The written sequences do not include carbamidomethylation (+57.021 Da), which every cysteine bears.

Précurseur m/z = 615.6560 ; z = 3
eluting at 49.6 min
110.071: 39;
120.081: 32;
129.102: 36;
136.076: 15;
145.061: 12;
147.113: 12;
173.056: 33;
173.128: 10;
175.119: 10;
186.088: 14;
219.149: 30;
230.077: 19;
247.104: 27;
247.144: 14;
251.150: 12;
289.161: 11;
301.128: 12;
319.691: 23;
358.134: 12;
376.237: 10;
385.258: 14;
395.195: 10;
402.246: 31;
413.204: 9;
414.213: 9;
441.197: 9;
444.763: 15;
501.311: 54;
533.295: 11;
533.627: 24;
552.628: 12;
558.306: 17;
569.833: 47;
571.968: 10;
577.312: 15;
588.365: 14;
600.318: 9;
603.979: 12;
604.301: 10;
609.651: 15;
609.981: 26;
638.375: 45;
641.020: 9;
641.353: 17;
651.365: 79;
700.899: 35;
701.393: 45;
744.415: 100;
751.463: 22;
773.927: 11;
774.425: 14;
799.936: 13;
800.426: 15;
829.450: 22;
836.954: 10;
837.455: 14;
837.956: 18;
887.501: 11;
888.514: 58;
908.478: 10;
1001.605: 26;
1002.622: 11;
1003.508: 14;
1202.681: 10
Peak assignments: [(110.071, "imm(H)"), (136.076, "imm(Y)"), (145.061, "a2"), (173.056, "b2"), (175.119, "y1"), (186.088, "int. GQ"), (230.077, "b3"), (251.150, "int. HI"), (289.161, "y3"), (301.128, "int. YH"), (319.691, "y6++"), (358.134, "b4"), (376.237, "y7++"), (402.246, "y4"), (414.213, "int. YHI"), (444.763, "y8++"), (501.311, "y5"), (558.306, "y15+++"), (569.833, "y10++"), (577.312, "y16+++"), (604.301, "b11++"), (609.651, "parent-H2O+++"), (609.981, "parent-NH3+++"), (638.375, "y6"), (651.365, "y11++"), (700.899, "y12++"), (744.415, "y13++"), (751.463, "y7"), (799.936, "y14-NH3++"), (836.954, "y15++"), (837.455, "y15++ isotope"), (837.956, "y15++ 2nd isotope"), (888.514, "y8"), (1001.605, "y9")]
Proposed sequence: DGGQSVYHIHLHVLGGR [99%]
Modifications: none
Chemical formula: C81H125N27O23
Matched intensity: 65%
Order taken from the database: none

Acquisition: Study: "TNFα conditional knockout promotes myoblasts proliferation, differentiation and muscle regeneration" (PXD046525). The origin of the sample is Mus musculus. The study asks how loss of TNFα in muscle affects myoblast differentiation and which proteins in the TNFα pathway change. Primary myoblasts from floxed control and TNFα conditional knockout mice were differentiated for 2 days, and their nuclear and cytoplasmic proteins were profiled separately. The sample: material: primary myoblasts; genotype: floxed control (Tnf flox); time: 2 days differentiation; extract: cytoplasmic protein fraction. The enzyme used for digestion was trypsin. Precursors were fragmented using HCD; instrument: Orbitrap Exploris 480.